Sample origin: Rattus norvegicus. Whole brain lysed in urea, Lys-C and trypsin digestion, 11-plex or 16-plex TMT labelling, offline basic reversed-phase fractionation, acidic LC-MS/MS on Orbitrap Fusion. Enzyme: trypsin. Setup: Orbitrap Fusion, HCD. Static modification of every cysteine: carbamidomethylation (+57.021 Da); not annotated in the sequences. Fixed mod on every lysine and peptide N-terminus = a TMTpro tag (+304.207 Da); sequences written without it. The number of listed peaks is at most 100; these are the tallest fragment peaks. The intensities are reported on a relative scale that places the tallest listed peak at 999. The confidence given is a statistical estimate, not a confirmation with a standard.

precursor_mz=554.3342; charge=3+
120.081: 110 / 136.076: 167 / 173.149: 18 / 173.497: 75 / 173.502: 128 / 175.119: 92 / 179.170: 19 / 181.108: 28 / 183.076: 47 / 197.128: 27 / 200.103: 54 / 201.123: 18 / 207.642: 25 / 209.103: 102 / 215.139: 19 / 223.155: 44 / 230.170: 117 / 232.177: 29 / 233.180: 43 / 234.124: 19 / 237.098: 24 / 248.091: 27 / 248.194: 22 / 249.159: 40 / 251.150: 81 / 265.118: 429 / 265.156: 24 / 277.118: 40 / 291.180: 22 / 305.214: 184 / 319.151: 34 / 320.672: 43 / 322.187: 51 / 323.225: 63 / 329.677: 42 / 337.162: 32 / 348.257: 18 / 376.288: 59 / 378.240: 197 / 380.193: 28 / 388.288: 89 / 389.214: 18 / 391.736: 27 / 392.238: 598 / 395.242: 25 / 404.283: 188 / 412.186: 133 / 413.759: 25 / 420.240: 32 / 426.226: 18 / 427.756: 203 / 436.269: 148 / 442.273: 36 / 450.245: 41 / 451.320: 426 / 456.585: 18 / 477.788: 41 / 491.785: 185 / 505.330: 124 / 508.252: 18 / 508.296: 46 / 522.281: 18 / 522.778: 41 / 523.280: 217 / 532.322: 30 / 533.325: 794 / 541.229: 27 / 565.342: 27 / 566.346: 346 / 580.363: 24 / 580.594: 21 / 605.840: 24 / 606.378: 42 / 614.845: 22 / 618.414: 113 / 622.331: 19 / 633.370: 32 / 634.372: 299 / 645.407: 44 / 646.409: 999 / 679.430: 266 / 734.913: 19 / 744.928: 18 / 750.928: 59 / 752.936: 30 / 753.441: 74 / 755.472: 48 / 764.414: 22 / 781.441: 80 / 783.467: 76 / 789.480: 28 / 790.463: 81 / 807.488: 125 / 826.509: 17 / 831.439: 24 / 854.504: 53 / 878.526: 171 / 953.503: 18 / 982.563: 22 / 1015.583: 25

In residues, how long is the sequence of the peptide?
It has 9 residues.

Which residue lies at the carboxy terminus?
K = lysine.

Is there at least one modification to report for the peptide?
Modifications to report: none.

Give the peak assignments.
| m/z | ion |
|---|---|
| 451.320 | y1 +K |
| 566.346 | y2 +D |
| 679.430 | y3 +L |
| 807.488 | y4 +Q |
| 878.526 | y5 +A |
| 1015.583 | y6 +H |
| 508.296 | y6^2+ |
| 404.283 | b1 +V |
| 533.325 | b2 +E |
| 646.409 | b3 +L |
| 783.467 | b4 +H |
| 392.238 | b4^2+ |
| 854.504 | b5 +A |
| 427.756 | b5^2+ |
| 982.563 | b6 +Q |
| 491.785 | b6^2+ |
| 605.840 | b8^2+ +LD |
| 789.480 | y4-H2O |
| 790.463 | y4-NH3 |
| 395.242 | y4-H2O^2+ |
| 376.288 | a1 |
| 505.330 | a2 |
| 618.414 | a3 |
| 755.472 | a4 |
| 826.509 | a5 |
| 181.108 | int(HA-CO) |
| 200.103 | int(AQ) |
| 209.103 | int(HA) |
| 223.155 | int(LH-CO) |
| 251.150 | int(LH) |
| 322.187 | int(LHA) |
| 337.162 | int(HAQ) |
| 380.193 | int(ELH) |
| 450.245 | int(LHAQ) |
| 305.214 | whole tag |

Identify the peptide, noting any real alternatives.
VELHAQLDK (very high, 99%)

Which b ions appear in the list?
b1, b2, b3, b4, b5, b6 and b8.